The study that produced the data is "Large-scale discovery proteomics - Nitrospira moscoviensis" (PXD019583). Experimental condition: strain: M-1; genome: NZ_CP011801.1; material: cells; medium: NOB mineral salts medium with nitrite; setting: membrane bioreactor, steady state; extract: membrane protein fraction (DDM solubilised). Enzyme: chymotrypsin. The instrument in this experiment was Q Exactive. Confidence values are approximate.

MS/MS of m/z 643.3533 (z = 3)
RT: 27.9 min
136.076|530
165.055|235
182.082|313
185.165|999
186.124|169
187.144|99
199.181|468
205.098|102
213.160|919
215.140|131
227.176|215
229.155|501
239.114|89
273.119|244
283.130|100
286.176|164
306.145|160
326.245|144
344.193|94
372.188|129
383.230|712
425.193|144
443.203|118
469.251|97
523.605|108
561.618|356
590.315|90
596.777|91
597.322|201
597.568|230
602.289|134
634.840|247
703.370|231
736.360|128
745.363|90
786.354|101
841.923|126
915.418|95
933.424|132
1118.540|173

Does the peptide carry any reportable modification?
No, none to report.

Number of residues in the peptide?
18 residues.

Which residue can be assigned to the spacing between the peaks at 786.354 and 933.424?
With a residue mass of 147.068, phenylalanine (F) matches the gap of 147.070.

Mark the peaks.
205.098	y1
306.145	y2
443.203	y3
786.354	y7
933.424	y8
1118.540	y10
745.363	y14++
213.160	b2
326.245	b3
425.193	y3-H2O
915.418	y8-H2O
736.360	y14-H2O++
185.165	a2
273.119	int TGN
372.188	int TGNV

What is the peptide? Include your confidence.
1. VLIITGNVGKFGTGQHTW | 99%

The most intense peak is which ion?
The peak at m/z 185.165 belongs to a2, i.e. the first 2 residues (VL), charge 1+, minus CO.

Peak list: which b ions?
b2 and b3.